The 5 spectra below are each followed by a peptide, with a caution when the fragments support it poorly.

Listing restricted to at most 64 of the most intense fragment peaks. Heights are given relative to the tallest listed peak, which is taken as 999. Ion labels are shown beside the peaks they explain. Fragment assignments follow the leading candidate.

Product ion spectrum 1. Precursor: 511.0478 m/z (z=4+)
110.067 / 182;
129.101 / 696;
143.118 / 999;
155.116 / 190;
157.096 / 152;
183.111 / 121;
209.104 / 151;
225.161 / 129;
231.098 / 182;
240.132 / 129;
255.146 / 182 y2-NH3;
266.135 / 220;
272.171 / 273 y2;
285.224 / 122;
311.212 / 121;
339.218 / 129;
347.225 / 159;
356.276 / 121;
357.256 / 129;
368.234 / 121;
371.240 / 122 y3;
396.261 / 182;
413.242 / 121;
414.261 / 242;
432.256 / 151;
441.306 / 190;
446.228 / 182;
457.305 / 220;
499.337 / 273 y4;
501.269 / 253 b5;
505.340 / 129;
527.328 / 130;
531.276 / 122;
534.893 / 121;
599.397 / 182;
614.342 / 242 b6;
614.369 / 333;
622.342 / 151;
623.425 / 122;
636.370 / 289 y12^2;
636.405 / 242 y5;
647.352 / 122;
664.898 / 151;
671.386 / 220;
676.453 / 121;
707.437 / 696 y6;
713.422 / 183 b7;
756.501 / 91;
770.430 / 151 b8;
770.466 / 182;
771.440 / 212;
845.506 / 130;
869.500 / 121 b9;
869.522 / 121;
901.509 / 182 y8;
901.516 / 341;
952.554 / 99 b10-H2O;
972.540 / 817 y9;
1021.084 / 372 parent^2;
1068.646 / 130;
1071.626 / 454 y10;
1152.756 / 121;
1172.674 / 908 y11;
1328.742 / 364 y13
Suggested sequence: AAKTELVGVTVAGHAHKVPR
Certainty: 0.99
Theoretical neutral mass: 2040.1592 Da

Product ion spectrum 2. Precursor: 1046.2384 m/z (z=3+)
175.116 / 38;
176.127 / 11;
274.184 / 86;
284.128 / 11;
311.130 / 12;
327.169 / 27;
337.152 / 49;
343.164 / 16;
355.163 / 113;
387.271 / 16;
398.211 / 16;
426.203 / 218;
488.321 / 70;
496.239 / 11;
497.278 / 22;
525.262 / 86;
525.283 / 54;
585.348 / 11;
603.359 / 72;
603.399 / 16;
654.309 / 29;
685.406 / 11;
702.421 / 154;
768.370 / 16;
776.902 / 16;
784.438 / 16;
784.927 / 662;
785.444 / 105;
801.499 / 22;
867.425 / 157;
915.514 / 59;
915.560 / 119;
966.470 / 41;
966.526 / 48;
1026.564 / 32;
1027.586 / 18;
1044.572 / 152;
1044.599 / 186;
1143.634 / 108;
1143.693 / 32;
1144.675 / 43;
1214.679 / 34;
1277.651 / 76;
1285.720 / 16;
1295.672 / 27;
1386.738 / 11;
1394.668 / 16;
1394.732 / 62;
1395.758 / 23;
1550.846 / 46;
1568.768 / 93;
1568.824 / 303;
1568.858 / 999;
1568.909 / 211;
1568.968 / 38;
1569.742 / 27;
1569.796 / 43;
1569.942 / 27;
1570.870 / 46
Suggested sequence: unidentified

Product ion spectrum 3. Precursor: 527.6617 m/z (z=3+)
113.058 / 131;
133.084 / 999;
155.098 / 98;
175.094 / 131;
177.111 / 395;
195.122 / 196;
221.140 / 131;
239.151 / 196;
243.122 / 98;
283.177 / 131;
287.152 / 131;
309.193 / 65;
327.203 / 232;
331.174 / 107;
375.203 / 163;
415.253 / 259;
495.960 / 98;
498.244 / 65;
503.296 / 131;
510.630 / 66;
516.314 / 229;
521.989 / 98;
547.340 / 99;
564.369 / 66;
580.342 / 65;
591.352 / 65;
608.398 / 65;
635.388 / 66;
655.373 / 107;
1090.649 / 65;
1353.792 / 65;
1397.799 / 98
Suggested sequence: unidentified

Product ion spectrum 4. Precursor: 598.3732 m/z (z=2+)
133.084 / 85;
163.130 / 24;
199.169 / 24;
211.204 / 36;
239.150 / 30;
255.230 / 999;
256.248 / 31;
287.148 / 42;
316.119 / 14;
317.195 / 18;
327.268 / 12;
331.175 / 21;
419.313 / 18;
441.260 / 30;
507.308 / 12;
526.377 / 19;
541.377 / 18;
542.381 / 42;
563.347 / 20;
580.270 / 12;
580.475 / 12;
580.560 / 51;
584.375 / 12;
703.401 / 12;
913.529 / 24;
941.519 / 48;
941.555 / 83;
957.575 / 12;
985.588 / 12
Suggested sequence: no confident match

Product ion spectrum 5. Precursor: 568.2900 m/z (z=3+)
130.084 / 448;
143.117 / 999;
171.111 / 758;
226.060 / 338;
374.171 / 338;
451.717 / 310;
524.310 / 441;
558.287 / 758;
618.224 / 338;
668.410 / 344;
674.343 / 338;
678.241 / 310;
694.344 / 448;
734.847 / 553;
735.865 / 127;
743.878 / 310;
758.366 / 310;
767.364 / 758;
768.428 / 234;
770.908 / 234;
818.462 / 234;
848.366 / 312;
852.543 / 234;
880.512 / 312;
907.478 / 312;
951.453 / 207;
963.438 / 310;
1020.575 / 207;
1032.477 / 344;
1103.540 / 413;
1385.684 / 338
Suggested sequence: unassigned

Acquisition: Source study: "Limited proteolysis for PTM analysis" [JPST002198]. Digested with trypsin. Instrument for these spectra: TripleTOF 5600.